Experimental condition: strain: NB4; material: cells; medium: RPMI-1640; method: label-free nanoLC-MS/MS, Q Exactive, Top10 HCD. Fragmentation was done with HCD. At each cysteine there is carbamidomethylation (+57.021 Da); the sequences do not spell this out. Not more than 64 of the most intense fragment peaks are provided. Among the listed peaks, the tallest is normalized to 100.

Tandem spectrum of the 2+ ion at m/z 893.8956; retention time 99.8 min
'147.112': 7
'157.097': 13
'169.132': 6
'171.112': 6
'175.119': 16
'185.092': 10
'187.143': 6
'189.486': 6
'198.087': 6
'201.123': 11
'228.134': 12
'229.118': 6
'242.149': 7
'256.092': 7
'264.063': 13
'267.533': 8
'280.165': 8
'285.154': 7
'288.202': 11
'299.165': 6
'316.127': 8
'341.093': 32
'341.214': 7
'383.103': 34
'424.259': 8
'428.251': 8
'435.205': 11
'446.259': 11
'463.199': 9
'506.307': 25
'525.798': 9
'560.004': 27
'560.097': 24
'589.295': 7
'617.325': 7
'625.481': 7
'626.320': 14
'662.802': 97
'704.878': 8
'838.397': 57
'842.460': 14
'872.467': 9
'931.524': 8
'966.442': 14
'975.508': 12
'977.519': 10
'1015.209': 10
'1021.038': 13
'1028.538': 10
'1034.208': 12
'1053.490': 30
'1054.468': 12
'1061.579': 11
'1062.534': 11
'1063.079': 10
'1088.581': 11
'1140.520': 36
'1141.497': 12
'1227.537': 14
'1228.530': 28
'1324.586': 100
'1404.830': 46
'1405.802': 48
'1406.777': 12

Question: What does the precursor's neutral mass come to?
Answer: Mass (neutral) 1785.777 Da, computed as (m/z − 1.00728) × 2.

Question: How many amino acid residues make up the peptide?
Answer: The peptide is 16 residues long.

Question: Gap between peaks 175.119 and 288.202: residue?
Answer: Gap: 113.083 | Match: leucine or isoleucine (L/I) | Residue mass: 113.084

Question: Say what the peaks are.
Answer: 175.119 = y1 +R, 288.202 = y2 +L, 506.307 = y4 +AF, 838.397 = y7 +GCD, 966.442 = y8 +Q, 1053.490 = y9 +S, 1140.520 = y10 +S, 1227.537 = y11 +S, 1324.586 = y12 +P, 662.802 = y12^2, 316.127 = b3 +[Gln->pyro-Glu]-QGF, 463.199 = b4 +F, 435.205 = a4

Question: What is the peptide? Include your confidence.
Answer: [Gln->pyro-Glu]-QGFFPSSSQGCDAFLR - 0.99